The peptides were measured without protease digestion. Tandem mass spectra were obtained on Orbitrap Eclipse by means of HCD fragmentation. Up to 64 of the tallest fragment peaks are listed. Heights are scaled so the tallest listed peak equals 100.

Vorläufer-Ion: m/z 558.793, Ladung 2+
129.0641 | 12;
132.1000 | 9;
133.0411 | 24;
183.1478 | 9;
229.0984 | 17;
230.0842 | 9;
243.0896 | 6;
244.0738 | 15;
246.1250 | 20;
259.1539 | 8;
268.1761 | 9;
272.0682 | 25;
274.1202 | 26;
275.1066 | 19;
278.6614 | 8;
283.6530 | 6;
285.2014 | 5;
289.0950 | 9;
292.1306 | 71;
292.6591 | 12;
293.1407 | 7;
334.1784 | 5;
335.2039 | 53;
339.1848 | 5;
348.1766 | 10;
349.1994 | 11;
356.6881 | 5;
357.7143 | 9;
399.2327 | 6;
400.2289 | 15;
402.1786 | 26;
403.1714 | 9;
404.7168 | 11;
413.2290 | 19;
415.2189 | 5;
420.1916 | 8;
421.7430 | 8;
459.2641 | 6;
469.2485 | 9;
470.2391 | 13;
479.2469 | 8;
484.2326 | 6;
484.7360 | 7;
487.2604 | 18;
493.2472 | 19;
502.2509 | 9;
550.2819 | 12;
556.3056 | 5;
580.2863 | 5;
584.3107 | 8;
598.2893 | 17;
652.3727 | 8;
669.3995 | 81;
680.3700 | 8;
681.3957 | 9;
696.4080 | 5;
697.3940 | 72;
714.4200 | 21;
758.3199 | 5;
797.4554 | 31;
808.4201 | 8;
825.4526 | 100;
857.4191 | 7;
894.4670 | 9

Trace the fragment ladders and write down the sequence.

Precursor m/z = 558.793, charge = 2+, neutral mass = 1115.571 Da.

We read the y series from the C-terminus, starting from water plus a proton (19.018):
y1 132.1000: +113.0822 = L/I
y2 292.1306: +160.0306 = C(+57.02)
y3 420.1916: +128.0610 = Q
Interval from the last y ion to the full peptide (MH+): 696.39 = a stretch that the mass alone does not identify

b series, N-terminal residue first, counted from a proton (1.007):
b2 285.2014: +284.1941 = a gap (could be K + R, in either order)
b3 400.2289: +115.0275 = D
b4 487.2604: +87.0315 = S
b5 584.3107: +97.0503 = P
b6 697.3940: +113.0833 = L/I
b7 825.4526: +128.0586 = Q
Gap between the last b ion and the whole peptide (MH+, less water): 273.12 = a gap (could be C(+57.02) + L/I, or S + W, in either order)

From these steps alone: {284.1941}DSPLQC[Carbamidomethyl]L. L is written for L/I.

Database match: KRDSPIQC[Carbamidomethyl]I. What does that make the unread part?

KR weighs 284.196, for the gap of 284.1941.
Peptide mass: 1115.576 Da (calculated).

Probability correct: 99%
Fragment annotation: 132.1000 y1, 133.0411 imm. C(cam), 268.1761 b2-NH3, 274.1202 y2-H2O, 283.6530 b5-H2O^2+, 285.2014 b2, 289.0950 QC[Carbamidomethyl] internal, 292.1306 y2, 292.6591 b5^2+, 349.1994 b6^2+, 400.2289 b3, 402.1786 y3-H2O, 404.7168 b7-NH3^2+, 413.2290 b7^2+, 420.1916 y3, 459.2641 a4, 469.2485 b4-H2O, 484.7360 b8-NH3^2+, 487.2604 b4, 493.2472 b8^2+, 550.2819 precursor-NH3^2+, 584.3107 b5, 669.3995 a6, 680.3700 b6-NH3, 697.3940 b6, 797.4554 a7, 808.4201 b7-NH3, 825.4526 b7